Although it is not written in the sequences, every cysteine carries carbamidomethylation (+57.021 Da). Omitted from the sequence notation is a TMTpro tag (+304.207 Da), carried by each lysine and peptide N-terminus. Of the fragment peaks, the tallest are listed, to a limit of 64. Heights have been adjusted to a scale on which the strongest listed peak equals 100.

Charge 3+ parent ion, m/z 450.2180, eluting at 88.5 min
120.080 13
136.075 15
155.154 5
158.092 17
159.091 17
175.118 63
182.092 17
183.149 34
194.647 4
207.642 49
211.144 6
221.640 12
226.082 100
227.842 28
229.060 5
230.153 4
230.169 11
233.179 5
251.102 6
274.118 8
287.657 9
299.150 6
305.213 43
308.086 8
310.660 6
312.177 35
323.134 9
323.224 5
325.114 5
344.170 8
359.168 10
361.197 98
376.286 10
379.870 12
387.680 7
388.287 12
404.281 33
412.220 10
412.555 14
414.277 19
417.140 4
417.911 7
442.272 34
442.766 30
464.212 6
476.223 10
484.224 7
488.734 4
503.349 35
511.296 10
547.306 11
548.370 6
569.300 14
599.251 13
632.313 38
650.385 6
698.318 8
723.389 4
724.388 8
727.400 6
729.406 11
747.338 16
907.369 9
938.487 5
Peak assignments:
y1 +R	175.118
y2 +W	361.197
y3 +D	476.223
y5 +GV	632.313
y6 +N(deam)	747.338
y7 +C	907.369
b1 +H	442.272
b1^2+	221.640
b3^2+ +CN(deam)	359.168
b4^2+ +G	387.680
y1-NH3	158.092
y2-NH3	344.170
a1	414.277
immonium W	159.091
whole tag	305.213
Suggested sequence: HCN(deam)GVDWR
Est. probability: 99%
Calculated mass: 1347.6315 Da
Precursor mass error: +0.5 ppm
Matched intensity: 37%
Bond coverage: 7 of 7
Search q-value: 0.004
Protein: Eukaryotic translation initiation factor 3 subunit D (EIF3D, O15371)
Residues: 403-410
Taxon: Homo sapiens
Neutral mass: 1347.632 Da
Order taken from the database: none

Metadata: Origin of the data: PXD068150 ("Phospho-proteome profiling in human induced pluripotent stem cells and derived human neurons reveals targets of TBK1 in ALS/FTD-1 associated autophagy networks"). Source species: Homo sapiens. Experimental condition: method: TMTpro 18-plex, Orbitrap HCD MS2. Cleaved with trypsin. Which fragmentation method? HCD.